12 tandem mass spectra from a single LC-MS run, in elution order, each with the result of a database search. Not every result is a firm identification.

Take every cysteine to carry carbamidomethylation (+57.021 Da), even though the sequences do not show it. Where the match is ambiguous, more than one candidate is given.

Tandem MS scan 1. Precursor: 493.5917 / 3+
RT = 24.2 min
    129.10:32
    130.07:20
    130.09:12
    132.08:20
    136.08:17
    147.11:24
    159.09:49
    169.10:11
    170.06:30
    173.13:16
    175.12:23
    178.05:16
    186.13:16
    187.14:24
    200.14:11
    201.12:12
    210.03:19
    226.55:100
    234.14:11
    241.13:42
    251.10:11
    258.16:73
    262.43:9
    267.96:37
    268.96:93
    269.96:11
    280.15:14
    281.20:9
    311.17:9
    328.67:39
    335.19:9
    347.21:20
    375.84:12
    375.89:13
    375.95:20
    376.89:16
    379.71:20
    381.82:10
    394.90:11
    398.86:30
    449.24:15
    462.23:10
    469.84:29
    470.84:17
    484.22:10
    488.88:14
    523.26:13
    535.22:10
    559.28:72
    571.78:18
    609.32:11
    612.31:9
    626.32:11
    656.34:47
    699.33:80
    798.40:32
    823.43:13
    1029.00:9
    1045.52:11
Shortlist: {"TIGHTVVDPPDTAR": 0.90}
Calculated monoisotopic mass: 1477.7525 Da
Cleavages seen: 5 of 13
Order not shown by the fragments: T1-D8, T12-A13
Peaks accounted for: y_1 at 175.12, a_2 at 187.14, y_5++ at 280.15, y_6++ at 328.67, y_3 at 347.21, y_4 at 462.23, y_5 at 559.28, y_6 at 656.34, b_8 at 823.43
Probable second peptide in the scan: WVSYNTSK [z=2] - y_1 at 147.11, y_2 at 234.14, y_3 at 335.19, y_4 at 449.24, y_6 at 699.33, y_7 at 798.40

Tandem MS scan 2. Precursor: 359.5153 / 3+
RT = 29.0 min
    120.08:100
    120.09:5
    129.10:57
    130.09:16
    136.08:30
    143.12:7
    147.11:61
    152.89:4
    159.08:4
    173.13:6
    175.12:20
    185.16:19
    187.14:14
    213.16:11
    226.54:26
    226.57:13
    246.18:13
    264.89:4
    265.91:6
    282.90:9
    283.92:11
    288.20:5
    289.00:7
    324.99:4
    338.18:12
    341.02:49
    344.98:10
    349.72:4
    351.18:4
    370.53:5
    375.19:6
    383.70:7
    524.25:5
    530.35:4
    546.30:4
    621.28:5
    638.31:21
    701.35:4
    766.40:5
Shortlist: {"FYKNWYR": 0.98}
Calculated monoisotopic mass: 1075.5240 Da
Cleavages seen: 5 of 6
Order not shown by the fragments: F1-Y2
Peaks accounted for: Imm-F at 120.08, Imm-Y at 136.08, y_1 at 175.12, y_2 at 338.18, y_5-NH3++ at 375.19, y_5++ at 383.70, y_3 at 524.25, y_4-NH3 at 621.28, y_4 at 638.31, y_5 at 766.40

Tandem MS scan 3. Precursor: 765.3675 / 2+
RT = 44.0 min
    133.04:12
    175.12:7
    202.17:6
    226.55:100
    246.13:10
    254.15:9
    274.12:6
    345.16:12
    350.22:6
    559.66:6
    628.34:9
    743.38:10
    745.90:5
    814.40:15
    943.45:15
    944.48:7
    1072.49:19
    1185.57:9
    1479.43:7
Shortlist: {"LACLEEADGVEPAR": 0.99}
Calculated monoisotopic mass: 1528.7192 Da
Cleavages seen: 7 of 13
Order not shown by the fragments: L1-C3, G9-A13
Peaks accounted for: Imm-C(cam) at 133.04, y_1 at 175.12, b_3 at 345.16, y_6 at 628.34, y_7 at 743.38, y_8 at 814.40, y_9 at 943.45, y_10 at 1072.49, y_11 at 1185.57

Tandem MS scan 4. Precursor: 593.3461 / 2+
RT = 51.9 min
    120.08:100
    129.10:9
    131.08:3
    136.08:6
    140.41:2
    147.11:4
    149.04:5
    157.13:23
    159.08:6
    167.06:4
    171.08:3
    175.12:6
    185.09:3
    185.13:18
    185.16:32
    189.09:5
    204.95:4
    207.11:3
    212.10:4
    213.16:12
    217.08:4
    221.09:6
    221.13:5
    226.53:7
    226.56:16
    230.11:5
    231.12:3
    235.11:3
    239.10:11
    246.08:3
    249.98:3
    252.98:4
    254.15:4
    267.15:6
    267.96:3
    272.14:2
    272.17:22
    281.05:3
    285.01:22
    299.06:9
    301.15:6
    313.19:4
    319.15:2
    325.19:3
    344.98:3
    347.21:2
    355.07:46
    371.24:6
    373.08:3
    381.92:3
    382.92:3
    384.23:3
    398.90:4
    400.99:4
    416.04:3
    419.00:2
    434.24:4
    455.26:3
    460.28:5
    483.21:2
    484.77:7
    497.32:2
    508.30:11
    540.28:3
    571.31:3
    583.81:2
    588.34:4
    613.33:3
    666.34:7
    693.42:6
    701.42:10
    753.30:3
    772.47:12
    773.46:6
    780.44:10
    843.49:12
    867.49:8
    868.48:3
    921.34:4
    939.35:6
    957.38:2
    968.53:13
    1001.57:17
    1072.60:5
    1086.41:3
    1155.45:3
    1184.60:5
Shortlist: {"IASAAALQALEK": 0.99}
Calculated monoisotopic mass: 1184.6765 Da
Cleavages seen: 8 of 11
Order not shown by the fragments: S3-A4, A9-E11
Peaks accounted for: y_1-H2O at 129.10, y_1 at 147.11, a_2 at 157.13, b_2 at 185.13, b_3-H2O at 254.15, b_4-H2O at 325.19, y_4 at 460.28, y_5-NH3 at 571.31, y_5 at 588.34, y_6 at 701.42, y_7 at 772.47, y_8 at 843.49, y_10 at 1001.57, y_11 at 1072.60

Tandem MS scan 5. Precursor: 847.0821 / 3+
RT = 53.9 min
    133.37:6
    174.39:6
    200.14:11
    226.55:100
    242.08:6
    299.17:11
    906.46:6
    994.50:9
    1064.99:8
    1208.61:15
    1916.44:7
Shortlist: {"QVALGAGMSSGSDAVTINKVCASGMK": 0.60}
Peaks accounted for: a_2 at 200.14, b_3 at 299.17, y_11 at 1208.61

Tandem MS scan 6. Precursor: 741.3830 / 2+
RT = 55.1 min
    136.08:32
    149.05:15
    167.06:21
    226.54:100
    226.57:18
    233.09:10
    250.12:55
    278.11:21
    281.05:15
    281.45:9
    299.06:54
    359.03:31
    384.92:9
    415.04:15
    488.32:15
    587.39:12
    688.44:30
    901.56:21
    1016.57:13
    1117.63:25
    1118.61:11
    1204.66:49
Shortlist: {"NYSTDNVTVLVTR": 0.99}
Calculated monoisotopic mass: 1480.7522 Da
Cleavages seen: 7 of 12
Order not shown by the fragments: N1-Y2, N6-V7, L10-R13
Peaks accounted for: Imm-Y at 136.08, a_2 at 250.12, b_2 at 278.11, y_4 at 488.32, y_5 at 587.39, y_6 at 688.44, y_8 at 901.56, y_9 at 1016.57, y_10 at 1117.63, y_11 at 1204.66

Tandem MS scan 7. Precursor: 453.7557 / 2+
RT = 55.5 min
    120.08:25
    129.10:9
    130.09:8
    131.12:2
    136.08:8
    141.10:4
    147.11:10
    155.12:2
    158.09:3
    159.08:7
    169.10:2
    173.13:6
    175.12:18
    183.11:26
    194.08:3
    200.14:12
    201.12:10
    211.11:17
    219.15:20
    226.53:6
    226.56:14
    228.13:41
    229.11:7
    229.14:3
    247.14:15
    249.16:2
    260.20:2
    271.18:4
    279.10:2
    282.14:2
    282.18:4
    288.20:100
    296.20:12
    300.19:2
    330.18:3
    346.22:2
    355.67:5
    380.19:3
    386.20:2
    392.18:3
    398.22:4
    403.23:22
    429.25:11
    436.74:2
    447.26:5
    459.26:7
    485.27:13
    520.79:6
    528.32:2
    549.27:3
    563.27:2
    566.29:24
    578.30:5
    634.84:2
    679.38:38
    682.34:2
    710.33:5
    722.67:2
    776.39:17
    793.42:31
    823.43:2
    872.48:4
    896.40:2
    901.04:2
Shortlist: {"LNLYDIR": 0.99}
Calculated monoisotopic mass: 905.4971 Da
Cleavages seen: 6 of 6
Order not shown by the fragments: none
Peaks accounted for: Imm-Y at 136.08, y_1-NH3 at 158.09, y_1 at 175.12, a_2 at 200.14, b_2-NH3 at 211.11, b_2 at 228.13, y_2-NH3 at 271.18, int YD at 279.10, y_2 at 288.20, y_3-NH3 at 386.20, int LYD at 392.18, y_3 at 403.23, y_4-NH3 at 549.27, y_4 at 566.29, y_5 at 679.38, y_6-NH3 at 776.39, y_6 at 793.42

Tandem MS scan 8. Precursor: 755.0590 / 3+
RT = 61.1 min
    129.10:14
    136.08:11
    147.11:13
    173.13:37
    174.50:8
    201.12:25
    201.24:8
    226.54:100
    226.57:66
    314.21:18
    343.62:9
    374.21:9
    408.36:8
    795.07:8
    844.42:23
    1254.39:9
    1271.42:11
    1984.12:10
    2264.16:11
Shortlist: {"TVLYVPGYDHAGISTQSVVEK": 0.60}
Peaks accounted for: y_1-H2O at 129.10, Imm-Y at 136.08, y_1 at 147.11, a_2 at 173.13, b_2 at 201.12, b_3 at 314.21, y_16++ at 844.42

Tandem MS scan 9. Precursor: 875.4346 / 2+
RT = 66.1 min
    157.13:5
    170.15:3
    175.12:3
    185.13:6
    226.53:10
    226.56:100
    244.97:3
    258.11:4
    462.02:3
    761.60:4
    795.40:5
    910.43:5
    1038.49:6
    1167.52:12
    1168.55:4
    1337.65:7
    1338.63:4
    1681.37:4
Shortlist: {"AIVEGIEQDYAGISER": 0.90}
Calculated monoisotopic mass: 1748.8581 Da
Cleavages seen: 7 of 15
Order not shown by the fragments: A1-I2, V3-E4, G5-I6, Y10-E15
Peaks accounted for: a_2 at 157.13, y_1 at 175.12, b_2 at 185.13, y_7 at 795.40, y_8 at 910.43, y_9 at 1038.49, y_10 at 1167.52, y_12 at 1337.65

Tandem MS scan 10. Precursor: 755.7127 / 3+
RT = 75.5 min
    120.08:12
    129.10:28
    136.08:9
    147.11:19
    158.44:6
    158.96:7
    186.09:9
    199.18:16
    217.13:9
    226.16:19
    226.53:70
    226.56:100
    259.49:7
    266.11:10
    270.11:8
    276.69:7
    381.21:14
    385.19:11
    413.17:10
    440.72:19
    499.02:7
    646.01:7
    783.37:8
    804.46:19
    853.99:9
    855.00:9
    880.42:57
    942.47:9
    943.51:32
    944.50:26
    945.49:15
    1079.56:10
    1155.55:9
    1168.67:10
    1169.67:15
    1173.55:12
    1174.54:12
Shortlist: {"AGQWKEIESSGLVPGDMVSFK": 0.90}
Calculated monoisotopic mass: 2264.1147 Da
Cleavages seen: 6 of 20
Order not shown by the fragments: A1-E8, S9-G11, L12-V13, G15-V18, S19-F20
Peaks accounted for: Imm-F at 120.08, y_1-H2O at 129.10, y_1 at 147.11, int PGD at 270.11, y_3 at 381.21, y_8++ at 440.72, y_7 at 783.37, y_8 at 880.42, b_8 at 942.47, b_11-H2O at 1155.55, b_11 at 1173.55

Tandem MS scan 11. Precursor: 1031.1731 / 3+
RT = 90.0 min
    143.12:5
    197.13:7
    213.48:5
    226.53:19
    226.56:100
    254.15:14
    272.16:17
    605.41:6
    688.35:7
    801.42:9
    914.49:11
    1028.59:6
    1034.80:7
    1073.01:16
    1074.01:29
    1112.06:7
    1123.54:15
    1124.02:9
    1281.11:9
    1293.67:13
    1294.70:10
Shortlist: {"GLTLM(+15.99)GGTVTPEEFDSFHELILNQEAAR": 0.90}
Calculated monoisotopic mass: 3090.4968 Da
Cleavages seen: 7 of 27
Order not shown by the fragments: G1-T3, L4-V9, P11-F17, H18-L20, N23-R28
Peaks accounted for: a_2 at 143.12, b_3-H2O at 254.15, b_3 at 272.16, y_6 at 688.35, y_7 at 801.42, y_8 at 914.49, y_18++ at 1073.01, y_19++ at 1123.54, y_11 at 1293.67

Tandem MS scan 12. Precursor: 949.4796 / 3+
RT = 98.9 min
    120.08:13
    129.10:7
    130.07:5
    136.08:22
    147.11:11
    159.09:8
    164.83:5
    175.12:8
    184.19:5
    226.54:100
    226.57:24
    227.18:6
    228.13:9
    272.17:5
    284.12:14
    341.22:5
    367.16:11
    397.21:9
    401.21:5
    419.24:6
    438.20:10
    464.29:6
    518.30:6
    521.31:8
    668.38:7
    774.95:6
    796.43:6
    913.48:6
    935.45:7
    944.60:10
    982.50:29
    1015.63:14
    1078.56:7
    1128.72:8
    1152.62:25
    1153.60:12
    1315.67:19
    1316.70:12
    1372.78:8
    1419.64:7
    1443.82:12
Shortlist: {"YTNSELNLSPGELIYGLGEQFGAFVK": 0.90}
Calculated monoisotopic mass: 2845.4174 Da
Cleavages seen: 9 of 25
Order not shown by the fragments: Y1-L8, S9-I14, G16-L17, G18-E19, A23-V25
Peaks accounted for: Imm-F at 120.08, y_1-H2O at 129.10, Imm-Y at 136.08, y_1 at 147.11, int GLG at 228.13, int PGE at 284.12, int PGEL at 397.21, y_4 at 464.29, y_5 at 521.31, y_6 at 668.38, y_7 at 796.43, b_8 at 935.45, y_9 at 982.50, y_10-NH3 at 1078.56, y_11 at 1152.62, y_12 at 1315.67

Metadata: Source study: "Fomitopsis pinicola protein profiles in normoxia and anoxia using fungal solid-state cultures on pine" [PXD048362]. Species: Fomitopsis pinicola. The enzyme used for digestion was trypsin. Recorded on Orbitrap Exploris 480.